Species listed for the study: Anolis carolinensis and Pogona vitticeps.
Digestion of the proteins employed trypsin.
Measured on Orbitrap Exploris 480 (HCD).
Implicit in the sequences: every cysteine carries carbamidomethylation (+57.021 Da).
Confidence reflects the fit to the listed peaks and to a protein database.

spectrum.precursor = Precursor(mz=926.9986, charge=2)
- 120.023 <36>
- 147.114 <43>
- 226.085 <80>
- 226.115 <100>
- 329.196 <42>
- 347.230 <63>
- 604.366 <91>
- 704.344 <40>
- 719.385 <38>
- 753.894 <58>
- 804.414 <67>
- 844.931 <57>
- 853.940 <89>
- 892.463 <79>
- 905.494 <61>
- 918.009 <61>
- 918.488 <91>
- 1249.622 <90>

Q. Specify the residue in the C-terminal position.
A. Lysine (K)

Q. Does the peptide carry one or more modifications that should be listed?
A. No, there is none to report.

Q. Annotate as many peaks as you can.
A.
  604.37 y6
  918.49 p-NH3²⁺
  1249.62 b11
  853.94 b16²⁺
  892.46 b8
  804.41 b15²⁺
  347.23 y3
  918.01 p-H2O²⁺
  753.89 b14²⁺
  844.93 b16-H2O²⁺
  147.11 y1
  329.20 b3
  704.34 b13²⁺
  719.39 y7

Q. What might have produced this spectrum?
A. TARPHITDNKDGTVTVK - 99%